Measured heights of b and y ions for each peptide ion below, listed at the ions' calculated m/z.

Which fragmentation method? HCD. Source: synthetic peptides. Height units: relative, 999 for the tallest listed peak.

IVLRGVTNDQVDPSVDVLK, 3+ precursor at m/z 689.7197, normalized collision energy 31
147.113 50 y1
213.160 230 b2
260.197 60 y2
326.244 20 b3
359.265 80 y3
379.226 270 y7²⁺
436.740 10 y8²⁺
474.292 100 y4
482.345 70 b4
484.780 200 b9²⁺
548.809 90 b10²⁺
573.361 40 y5
598.343 40 b11²⁺
638.435 200 b6
660.393 100 y6
739.482 110 b7
757.445 999 y7
853.525 170 b8
872.472 569 y8
928.000 50 y17²⁺
968.552 290 b9
971.541 200 y9
1096.611 260 b10
1195.679 30 b11
1310.706 60 b12

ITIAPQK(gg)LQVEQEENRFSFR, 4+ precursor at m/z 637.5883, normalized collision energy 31
175.119 20 y1
215.139 190 b2
328.223 20 b3
399.260 20 b4
413.720 30 y6²⁺
478.241 20 y7²⁺
542.762 20 y8²⁺
556.288 10 y4
606.791 80 y9²⁺
671.313 130 y10²⁺
684.680 20 y15³⁺
717.031 999 y16³⁺
720.847 210 y11²⁺
740.710 240 y17³⁺
784.876 220 y12²⁺
841.418 210 y13²⁺
962.487 160 y14²⁺
1026.516 60 y15²⁺
1075.043 140 y16²⁺
1110.561 50 y17²⁺

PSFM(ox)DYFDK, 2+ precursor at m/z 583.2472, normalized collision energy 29
147.113 519 y1
185.092 400 b2
262.140 410 y2
332.160 70 b3
409.208 170 y3
479.196 120 b4
491.205 110 y7²⁺
572.271 350 y4
594.223 260 b5
687.298 240 y5
757.286 90 b6
834.334 260 y6
981.402 559 y7
1019.382 120 b8
1068.434 999 y8

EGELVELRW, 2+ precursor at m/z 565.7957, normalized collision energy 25
187.071 40 b2
205.097 999 y1
316.114 100 b3
361.198 50 y2
429.198 40 b4
474.282 110 y3
528.266 30 b5
603.325 470 y4
702.393 270 y5
815.477 110 y6
944.520 20 y7

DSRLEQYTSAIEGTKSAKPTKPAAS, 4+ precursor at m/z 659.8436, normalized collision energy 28
106.050 50 y1
177.087 20 y2
203.066 10 b2
301.151 20 b5²⁺
336.190 230 y7²⁺
345.177 160 y4
359.167 20 b3
365.180 130 b6²⁺
400.237 20 y8²⁺
446.712 160 b7²⁺
458.253 40 y14³⁺
472.251 20 b4
473.272 20 y5
479.272 20 y10²⁺
495.947 190 y15³⁺
497.235 310 b8²⁺
519.626 120 y16³⁺
540.751 60 b9²⁺
543.319 20 y11²⁺
548.637 170 y17³⁺
574.320 30 y6
576.270 70 b10²⁺
582.320 160 y18³⁺
593.843 40 y12²⁺
601.294 150 b5
622.354 539 y13²⁺
632.812 50 b11²⁺
636.674 50 y19³⁺
671.372 320 y7
686.875 809 y14²⁺
688.352 20 b19³⁺
729.353 509 b6
743.417 719 y15²⁺
778.936 470 y16²⁺
822.452 999 y17²⁺
844.442 60 b24³⁺
872.976 420 y18²⁺
892.416 290 b7
954.507 80 y19²⁺
957.536 30 y10
983.497 60 b18²⁺
993.464 80 b8
1080.496 60 b9
1151.533 150 b10
1264.617 20 b11

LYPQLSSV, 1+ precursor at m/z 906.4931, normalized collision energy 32
205.118 70 y2
277.155 70 b2
292.150 30 y3
374.207 20 b3
405.234 60 y4
502.266 120 b4
533.293 50 y5
615.350 50 b5
630.346 999 y6
702.382 20 b6
793.409 50 y7

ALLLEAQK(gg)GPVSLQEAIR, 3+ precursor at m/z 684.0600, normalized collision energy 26
175.119 130 y1
185.128 539 b2
288.203 40 y2
298.213 639 b3
408.732 70 y7²⁺
411.297 110 b4
488.283 220 y4
506.793 280 y9²⁺
535.304 220 y10²⁺
540.339 160 b5
611.376 60 b6
616.341 400 y5
617.861 50 b11²⁺
656.373 440 y11²⁺
661.377 60 b12²⁺
720.402 160 y12²⁺
729.425 250 y6
755.920 599 y13²⁺
816.457 719 y7
820.442 809 y14²⁺
846.470 70 b15²⁺
876.984 999 y15²⁺
915.526 120 y8
933.526 679 y16²⁺
981.573 110 b8
1012.579 350 y9
1038.594 110 b9
1069.600 420 y10

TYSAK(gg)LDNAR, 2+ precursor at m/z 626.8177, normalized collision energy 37
175.119 120 y1
246.156 70 y2
265.118 250 b2
352.150 70 b3
360.199 460 y3
415.728 100 y6²⁺
451.246 40 y7²⁺
475.226 370 y4
494.762 30 y8²⁺
576.294 20 y9²⁺
588.310 779 y5
665.325 10 b5
830.448 330 y6
901.485 320 y7
988.517 999 y8
1151.580 30 y9

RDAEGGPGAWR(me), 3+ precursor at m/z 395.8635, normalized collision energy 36
189.135 509 y1
236.611 50 b4²⁺
265.122 10 b5²⁺
272.135 160 b2
300.666 150 y5²⁺
343.172 300 b3
375.214 150 y2
446.251 170 y3
472.215 310 b4
503.272 999 y4
529.237 310 b5
586.258 539 b6
600.325 180 y5
657.347 20 y6
740.332 20 b8

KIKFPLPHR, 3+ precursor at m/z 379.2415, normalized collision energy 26
175.119 90 y1
205.119 150 y3²⁺
242.186 20 b2
307.705 130 b5²⁺
310.187 20 y5²⁺
312.178 50 y2
364.247 90 b6²⁺
383.722 20 y6²⁺
409.231 999 y3
447.769 30 y7²⁺
504.311 20 y8²⁺
517.350 40 b4
522.315 40 y4
614.402 30 b5
619.367 100 y5
727.487 20 b6
766.436 30 y6

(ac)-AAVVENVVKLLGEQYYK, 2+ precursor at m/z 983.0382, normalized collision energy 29
147.113 150 y1
185.092 170 b2
284.160 999 b3
310.176 390 y2
383.229 829 b4
473.239 160 y3
512.271 290 b5
601.298 270 y4
626.314 210 b6
725.383 509 b7
727.406 280 y12²⁺
787.362 559 y6
824.451 160 b8
841.462 320 y14²⁺
900.446 330 y7
1013.530 270 y8
1065.630 240 b10
1141.625 350 y9
1178.714 290 b11
1240.694 430 y10
1453.805 200 y12

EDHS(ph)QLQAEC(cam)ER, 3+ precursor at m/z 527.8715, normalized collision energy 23
175.119 40 y1
232.600 10 y3²⁺
297.121 40 y4²⁺
304.162 50 y2
332.640 100 y5²⁺
395.642 70 b6²⁺
396.669 150 y6²⁺
453.211 20 y7²⁺
459.671 210 b7²⁺
464.192 220 y3
495.190 90 b8²⁺
559.711 20 b9²⁺
593.235 370 y4
664.272 999 y5
677.193 80 b5
790.277 200 b6
792.331 210 y6
918.335 50 b7
989.372 20 b8

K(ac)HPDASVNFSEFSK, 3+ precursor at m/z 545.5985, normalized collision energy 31
147.113 80 y1
234.145 210 y2
260.629 30 b4²⁺
296.148 20 b5²⁺
308.172 799 b2
339.664 80 b6²⁺
372.682 60 y6²⁺
381.213 300 y3
389.198 20 b7²⁺
446.220 20 b8²⁺
510.256 260 y4
519.754 30 b9²⁺
520.251 130 b4
591.289 320 b5
597.288 859 y5
678.321 999 b6
744.356 579 y6
777.389 280 b7
858.399 789 y7
891.432 360 b8
957.468 40 y8

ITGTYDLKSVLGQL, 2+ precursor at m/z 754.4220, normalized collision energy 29
132.102 154 y1
215.139 999 b2
260.160 307 y2
317.182 461 y3
373.208 230 b4
430.266 230 y4
651.298 230 b6
688.875 154 b13²⁺
697.880 154 y13²⁺
744.461 384 y7
764.383 154 b7
857.545 307 y8
892.477 154 b8
972.572 461 y9
979.509 154 b9
1078.578 461 b10
1135.636 461 y10
1236.683 154 y11
1248.683 230 b12
1293.705 692 y12
1394.753 230 y13